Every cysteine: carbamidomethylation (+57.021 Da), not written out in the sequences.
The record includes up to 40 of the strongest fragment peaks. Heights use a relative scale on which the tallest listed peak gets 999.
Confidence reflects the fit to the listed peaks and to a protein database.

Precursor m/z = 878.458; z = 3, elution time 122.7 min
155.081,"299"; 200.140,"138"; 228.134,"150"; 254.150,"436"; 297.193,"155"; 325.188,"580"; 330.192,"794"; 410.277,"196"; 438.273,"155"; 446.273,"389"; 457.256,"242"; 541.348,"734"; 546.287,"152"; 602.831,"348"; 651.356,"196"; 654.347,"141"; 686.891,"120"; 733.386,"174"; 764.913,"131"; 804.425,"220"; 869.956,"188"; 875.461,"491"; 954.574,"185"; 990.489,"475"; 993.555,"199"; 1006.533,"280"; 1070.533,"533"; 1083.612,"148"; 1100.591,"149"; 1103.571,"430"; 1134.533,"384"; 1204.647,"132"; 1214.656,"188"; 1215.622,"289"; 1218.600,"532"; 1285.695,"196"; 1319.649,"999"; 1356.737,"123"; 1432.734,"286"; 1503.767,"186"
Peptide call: IPLYQIHQPNPVVPDSVIM(+15.99)PGM(+15.99)R (prob. 60%)
Neutral mass: 2632.352 Da
Peak identities: b10++ = 602.831, b11++ = 651.356, b8+ = 993.555, y10-CH4SO+ = 1070.533, y10+ = 1134.533, b10+ = 1204.647
Likely interfering peptide: NLTAAAMEGKLDPVIGR, charge 2, m/z 878.48; its peaks: b2+ = 228.134, y5+ = 541.348, y9+ = 954.574, y10+ = 1083.612, y11+ = 1214.656, y12+ = 1285.695, y13+ = 1356.737

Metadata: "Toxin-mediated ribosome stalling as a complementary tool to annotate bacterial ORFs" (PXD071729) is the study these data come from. Source species: Mycobacterium tuberculosis H37Rv. Proteins were cut into peptides with trypsin. What were the spectra measured on? Orbitrap Eclipse.